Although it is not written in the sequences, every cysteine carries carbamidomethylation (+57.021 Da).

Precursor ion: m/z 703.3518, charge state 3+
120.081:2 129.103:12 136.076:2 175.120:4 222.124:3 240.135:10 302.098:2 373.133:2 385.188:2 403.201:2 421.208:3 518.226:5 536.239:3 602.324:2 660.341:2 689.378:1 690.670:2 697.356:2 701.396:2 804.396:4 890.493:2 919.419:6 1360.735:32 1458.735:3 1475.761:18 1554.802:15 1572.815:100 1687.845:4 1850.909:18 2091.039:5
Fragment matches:
175.120 → y1
602.324 → y5
701.396 → y6
1360.735 → y12
1475.761 → y13
1572.815 → y14
1687.845 → y15
1850.909 → y16
660.341 → y17+++
421.208 → b3
536.239 → b4
1458.735 → y13-NH3
1554.802 → y14-H2O
240.135 → b2-H2O
403.201 → b3-H2O
518.226 → b4-H2O
697.356 → precursor-H2O+++
120.081 → immonium F
136.076 → immonium Y
Proposed peptides:
- EKYDPN(+0.98)GFRDALVQGLER | 85%
Backbone bonds with an ion: 9 of 17 | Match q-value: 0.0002 | Order taken from the database: G7-L12, Q14-E17

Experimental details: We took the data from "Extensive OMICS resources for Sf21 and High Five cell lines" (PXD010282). Species listed for the study: Spodoptera frugiperda and Trichoplusia ni. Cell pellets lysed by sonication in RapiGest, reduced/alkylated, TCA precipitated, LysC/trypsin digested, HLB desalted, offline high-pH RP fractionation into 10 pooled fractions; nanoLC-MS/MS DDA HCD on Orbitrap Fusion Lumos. Sample details: strain: High Five; material: cells; extract: tryptic peptides, high pH reversed-phase prefractionated; method: MaxQuant Andromeda peak list, HCD FTMS. The digest was prepared with trypsin. The software merged each recognised isotope cluster into one peak at charge 1.